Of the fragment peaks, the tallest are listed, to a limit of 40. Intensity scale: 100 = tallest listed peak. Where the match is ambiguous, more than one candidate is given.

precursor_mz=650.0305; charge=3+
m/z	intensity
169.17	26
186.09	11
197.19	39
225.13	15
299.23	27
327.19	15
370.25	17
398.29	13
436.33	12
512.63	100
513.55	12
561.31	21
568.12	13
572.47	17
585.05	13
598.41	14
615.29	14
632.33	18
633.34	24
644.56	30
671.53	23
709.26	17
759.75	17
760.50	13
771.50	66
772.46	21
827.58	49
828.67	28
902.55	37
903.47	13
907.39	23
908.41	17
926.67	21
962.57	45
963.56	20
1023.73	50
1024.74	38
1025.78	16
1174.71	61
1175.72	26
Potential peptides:
  QNTSTTYEPVGVVAIIKK (good)
Chemical formula: C87H146N22O28; Bonds covered: 8 of 17; From protein: Uncharacterized protein (Ccel_2201, B8I4N9); Location: 73-90; Specificity: one end was not made by the enzyme
What each peak is:
169.17	26	unknown
186.09	11	unknown
197.19	39	unknown
225.13	15	b2-18
299.23	27	unknown
327.19	15	b3-17
370.25	17	y3-18
398.29	13	unknown
436.33	12	unknown
512.63	100	y10^2
513.55	12	unknown
561.31	21	b10^2
568.12	13	y11-18^2
572.47	17	y5
585.05	13	unknown
598.41	14	unknown
615.29	14	b6-18
632.33	18	unknown
633.34	24	b6
644.56	30	unknown
671.53	23	y6
709.26	17	y13^2
759.75	17	y14^2
760.50	13	unknown
771.50	66	unknown
772.46	21	unknown
827.58	49	y8
828.67	28	y8 isotope
902.55	37	unknown
903.47	13	unknown
907.39	23	b8-18
908.41	17	unknown
926.67	21	y9
962.57	45	unknown
963.56	20	unknown
1023.73	50	y10
1024.74	38	y10 isotope
1025.78	16	unknown
1174.71	61	unknown
1175.72	26	unknown

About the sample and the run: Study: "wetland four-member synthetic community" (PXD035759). Recorded for this sample: organism: Ruminiclostridium cellulolyticum + Desulfovibrio vulgaris + Methanospirillum hungatei + Methanosaeta concilii; strain: H10 + Hildenborough + JF-1 + GP6; material: cells (quad-culture cell pellet); medium: modified VM medium with 10 g/L cellulose. The digesting enzyme was trypsin. Instrument = LTQ Orbitrap Elite; fragmentation = HCD. Fragment m/z values are accurate only to about 0.5.